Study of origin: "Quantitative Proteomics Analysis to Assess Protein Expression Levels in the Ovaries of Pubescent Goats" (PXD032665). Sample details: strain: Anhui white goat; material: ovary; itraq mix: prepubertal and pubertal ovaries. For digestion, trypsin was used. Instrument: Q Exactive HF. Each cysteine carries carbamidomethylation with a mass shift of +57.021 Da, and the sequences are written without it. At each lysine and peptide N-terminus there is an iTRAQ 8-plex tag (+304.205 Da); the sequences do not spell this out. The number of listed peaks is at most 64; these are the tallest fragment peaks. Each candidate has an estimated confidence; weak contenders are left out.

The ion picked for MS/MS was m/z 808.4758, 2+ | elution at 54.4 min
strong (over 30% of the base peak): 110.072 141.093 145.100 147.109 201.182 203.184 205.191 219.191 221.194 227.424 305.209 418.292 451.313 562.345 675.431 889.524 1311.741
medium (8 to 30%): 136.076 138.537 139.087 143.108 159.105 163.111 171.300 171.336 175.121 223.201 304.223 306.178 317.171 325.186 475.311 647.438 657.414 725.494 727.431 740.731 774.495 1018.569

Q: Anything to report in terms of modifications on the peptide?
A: The answer is no.

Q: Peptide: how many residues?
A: Peptide length = 9 residues.

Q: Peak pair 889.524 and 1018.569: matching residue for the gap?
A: A residue mass of 129.043, that of glutamate (E), matches the observed gap of 129.045.

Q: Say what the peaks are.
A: 451.31 y1 +K | 727.43 y3 +EF | 418.29 b1 +L | 475.31 b2 +G | 562.35 b3 +S | 675.43 b4 +L | 774.50 b5 +V | 889.52 b6 +D | 1018.57 b7 +E | 657.41 b4-H2O | 647.44 a4 | 305.21 tag ion

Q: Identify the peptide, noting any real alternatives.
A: LGSLVDEFK
Probability: 99%

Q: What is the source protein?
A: X-ray repair cross-complementing protein 6 (XRCC6, A0A8C2P7H1), residues 520 to 528.

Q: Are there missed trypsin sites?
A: Zero.

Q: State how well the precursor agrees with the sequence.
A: Taking 808.4794 as the calculated m/z, the error equals -4.4 ppm.

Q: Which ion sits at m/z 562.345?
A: You are looking at b3 at m/z 562.345, which corresponds to the first 3 residues (LGS), charge 1+.